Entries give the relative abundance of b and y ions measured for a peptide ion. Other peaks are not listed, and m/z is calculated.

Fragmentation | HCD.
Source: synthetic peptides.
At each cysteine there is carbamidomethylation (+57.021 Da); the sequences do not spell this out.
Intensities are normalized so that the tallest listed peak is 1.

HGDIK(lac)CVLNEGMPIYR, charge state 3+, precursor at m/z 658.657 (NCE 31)
175.119 (0.38) = y1
212.103 (0.14) = b4^2+
274.663 (0.33) = y4^2+
310.115 (0.13) = b3
312.161 (0.56) = b5^2+
338.182 (0.13) = y2
340.183 (0.01) = y5^2+
368.694 (0.01) = y6^2+
423.199 (0.14) = b4
433.215 (0.03) = y7^2+
451.266 (0.06) = y3
490.237 (0.01) = y8^2+
548.319 (1.00) = y4
619.795 (0.01) = b10^2+
623.315 (0.56) = b5
648.306 (0.12) = b11^2+
679.360 (0.12) = y5
713.826 (0.01) = b12^2+
736.381 (0.77) = y6
818.895 (0.07) = b14^2+
865.424 (0.33) = y7
882.414 (0.02) = b7
918.953 (0.01) = y15^2+
979.467 (0.78) = y8
995.498 (0.01) = b8
1092.551 (0.30) = y9
1109.541 (0.02) = b9
1191.619 (0.01) = y10

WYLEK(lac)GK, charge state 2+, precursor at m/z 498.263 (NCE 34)
147.113 (0.66) = y1
204.134 (0.24) = y2
350.150 (0.13) = b2
404.250 (0.81) = y3
533.293 (0.43) = y4
646.377 (1.00) = y5
809.440 (0.75) = y6

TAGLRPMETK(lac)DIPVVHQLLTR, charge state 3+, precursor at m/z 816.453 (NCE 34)
173.092 (0.08) = b2
175.119 (0.19) = y1
230.114 (0.08) = b3
384.230 (0.12) = y6^2+
389.251 (0.07) = y3
433.764 (0.06) = y7^2+
499.299 (0.13) = b5
502.335 (0.08) = y4
531.825 (0.37) = y9^2+
579.303 (0.12) = b10^2+
588.367 (0.07) = y10^2+
630.393 (0.19) = y5
636.816 (0.08) = b11^2+
693.358 (0.04) = b12^2+
727.392 (0.03) = b7
767.452 (0.34) = y6
856.435 (0.15) = b8
866.521 (0.29) = y7
957.482 (0.11) = b9
965.589 (0.12) = y8
1062.642 (1.00) = y9
1138.133 (0.03) = y19^2+
1157.598 (0.21) = b10
1175.726 (0.04) = y10
1272.625 (0.75) = b11
1290.753 (0.04) = y11
1385.709 (0.20) = b12

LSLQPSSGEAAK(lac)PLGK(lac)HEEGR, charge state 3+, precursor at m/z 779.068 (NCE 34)
175.119 (0.03) = y1
181.095 (0.01) = y3^2+
201.123 (0.16) = b2
232.140 (0.07) = y2
314.146 (0.01) = y5^2+
314.207 (0.03) = b3
361.183 (0.04) = y3
414.204 (0.01) = y6^2+
442.266 (0.04) = b4
442.715 (0.01) = y7^2+
490.226 (0.04) = y4
499.257 (0.01) = y8^2+
547.783 (0.12) = y9^2+
627.284 (0.10) = y5
647.841 (0.05) = y10^2+
683.360 (0.02) = y11^2+
718.878 (0.03) = y12^2+
726.391 (0.01) = b14^2+
783.400 (0.01) = y13^2+
811.910 (0.03) = y14^2+
827.401 (0.03) = y6
855.426 (0.03) = y15^2+
884.422 (0.14) = y7
898.942 (0.04) = y16^2+
899.447 (0.05) = b9
947.469 (0.31) = y17^2+
970.484 (0.01) = b10
997.506 (0.05) = y8
1011.498 (0.01) = y18^2+
1041.521 (0.01) = b11
1094.559 (1.00) = y9
1111.556 (0.01) = y20^2+
1294.675 (0.15) = y10
1365.712 (0.11) = y11
1436.749 (0.08) = y12
1565.792 (0.01) = y13
1622.813 (0.01) = y14
1709.845 (0.01) = y15
1796.877 (0.01) = y16

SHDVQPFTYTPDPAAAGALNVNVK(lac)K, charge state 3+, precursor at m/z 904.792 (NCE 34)
147.113 (0.50) = y1
225.098 (0.65) = b2
340.125 (0.41) = b3
347.229 (0.74) = y2
439.194 (0.51) = b4
560.340 (0.29) = y4
567.252 (1.00) = b5
662.883 (0.29) = y13^2+
773.452 (0.29) = y6
886.536 (0.49) = y7
912.421 (0.25) = b8
1014.594 (0.82) = y9
1075.484 (0.26) = b9
1085.631 (0.46) = y10
1137.592 (0.98) = y21^2+
1156.668 (0.32) = y11
1176.532 (0.54) = b10
1183.574 (0.24) = b23^2+

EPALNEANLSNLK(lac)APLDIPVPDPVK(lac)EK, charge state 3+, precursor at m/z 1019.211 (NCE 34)
147.113 (0.03) = y1
276.155 (0.03) = y2
298.140 (0.02) = b3
411.224 (0.02) = b4
442.740 (0.07) = y7^2+
476.271 (0.24) = y3
525.267 (0.08) = b5
575.340 (0.02) = y4
654.309 (0.03) = b6
672.393 (1.00) = y5
725.346 (0.06) = b7
787.420 (0.04) = y6
795.443 (0.02) = y14^2+
839.389 (0.09) = b8
884.472 (0.89) = y7
952.473 (0.10) = b9
983.541 (0.08) = y8
1039.505 (0.05) = b10
1080.594 (0.95) = y9
1153.548 (0.06) = b11
1193.678 (0.10) = y10
1266.632 (0.16) = b12
1308.705 (0.06) = y11
1421.789 (0.02) = y12
1466.749 (0.04) = b13
1518.841 (0.17) = y13
1537.786 (0.03) = b14
1589.879 (0.05) = y14

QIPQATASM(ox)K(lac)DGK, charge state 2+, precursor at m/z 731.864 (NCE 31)
147.113 (0.13) = y1
204.134 (0.14) = y2
242.150 (0.29) = b2
319.161 (0.10) = y3
339.203 (0.02) = b3
377.176 (0.01) = y6^2+
519.277 (0.04) = y4
562.766 (0.02) = y10^2+
611.293 (1.00) = y11^2+
639.346 (0.01) = b6
753.345 (0.11) = y6
824.382 (0.17) = y7
925.430 (0.17) = y8
996.467 (0.36) = y9
1124.525 (0.12) = y10
1221.578 (0.54) = y11

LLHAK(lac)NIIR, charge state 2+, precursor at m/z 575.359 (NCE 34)
175.119 (0.42) = y1
227.175 (0.05) = b2
288.203 (0.10) = y2
364.234 (0.24) = b3
401.287 (0.02) = y3
435.271 (0.04) = b4
462.275 (1.00) = y7^2+
515.330 (0.08) = y4
518.817 (0.14) = y8^2+
635.388 (0.02) = b5
715.446 (0.33) = y5
749.430 (0.06) = b6
786.483 (0.83) = y6
862.515 (0.03) = b7
923.542 (0.41) = y7
1036.626 (0.02) = y8

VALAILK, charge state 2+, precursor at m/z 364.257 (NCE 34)
147.113 (0.75) = y1
260.197 (0.53) = y2
355.234 (1.00) = b4
373.281 (0.42) = y3

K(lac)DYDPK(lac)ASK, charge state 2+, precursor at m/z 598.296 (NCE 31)
147.113 (0.32) = y1
234.145 (0.20) = y2
301.679 (0.02) = y5^2+
305.182 (0.18) = y3
316.150 (0.55) = b2
359.193 (0.01) = y6^2+
440.724 (0.01) = y7^2+
479.214 (0.23) = b3
481.727 (0.04) = b7^2+
525.243 (0.01) = b8^2+
594.241 (0.21) = b4
602.351 (1.00) = y5
717.378 (0.19) = y6
880.441 (0.39) = y7
891.409 (0.02) = b6
962.447 (0.27) = b7
995.468 (0.33) = y8
1049.479 (0.01) = b8

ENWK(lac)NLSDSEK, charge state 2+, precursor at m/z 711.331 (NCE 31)
147.113 (0.38) = y1
244.093 (0.51) = b2
276.155 (0.15) = y2
363.187 (0.35) = y3
372.669 (0.01) = b5^2+
430.172 (0.18) = b3
478.214 (0.26) = y4
496.748 (0.01) = y8^2+
565.246 (0.57) = y5
573.757 (0.03) = b9^2+
589.788 (0.12) = y9^2+
678.330 (0.36) = y6
792.373 (1.00) = y7
857.415 (0.07) = b6
992.490 (0.64) = y8
1146.506 (0.01) = b9
1178.569 (0.20) = y9
1292.612 (0.01) = y10

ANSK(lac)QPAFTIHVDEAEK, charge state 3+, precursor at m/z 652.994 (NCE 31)
147.113 (0.90) = y1
186.087 (0.61) = b2
273.119 (0.28) = b3
276.155 (0.17) = y2
301.151 (0.01) = b5^2+
347.193 (0.04) = y3
414.198 (0.13) = y7^2+
473.235 (0.13) = b4
476.235 (0.18) = y4
521.264 (0.11) = y9^2+
591.262 (0.28) = y5
594.798 (0.17) = y10^2+
601.294 (0.03) = b5
634.325 (0.51) = b11^2+
678.843 (1.00) = y12^2+
690.330 (0.17) = y6
769.384 (0.06) = b7
827.389 (0.37) = y7
886.447 (0.03) = y15^2+
905.934 (0.05) = b16^2+
940.473 (0.20) = y8
1041.521 (0.20) = y9
1130.584 (0.02) = b10
1188.589 (0.14) = y10
1259.627 (0.06) = y11
1356.679 (0.34) = y12
1366.711 (0.03) = b12

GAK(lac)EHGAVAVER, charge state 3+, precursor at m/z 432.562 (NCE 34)
129.066 (0.22) = b2
175.119 (1.00) = y1
298.145 (0.14) = b5^2+
304.162 (0.26) = y2
326.656 (0.05) = b6^2+
329.182 (0.10) = b3
362.175 (0.02) = b7^2+
403.230 (0.36) = y3
419.730 (0.48) = y8^2+
474.267 (0.92) = y4
484.251 (0.10) = y9^2+
573.336 (0.36) = y5
584.309 (0.35) = y10^2+
595.283 (0.19) = b5
644.373 (0.22) = y6
652.305 (0.09) = b6
701.394 (0.90) = y7
723.342 (0.14) = b7
822.410 (0.03) = b8
838.453 (0.17) = y8
893.448 (0.02) = b9
967.496 (0.06) = y9

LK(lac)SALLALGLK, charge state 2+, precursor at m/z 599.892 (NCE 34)
147.113 (0.10) = y1
260.197 (0.06) = y2
314.207 (0.27) = b2
317.218 (0.17) = y3
385.245 (0.06) = b7^2+
401.239 (0.09) = b3
430.302 (0.14) = y4
472.277 (0.05) = b4
501.340 (0.14) = y5
543.350 (0.06) = y10^2+
614.424 (0.13) = y6
727.508 (0.11) = y7
798.545 (0.17) = y8
885.577 (1.00) = y9
1085.693 (0.08) = y10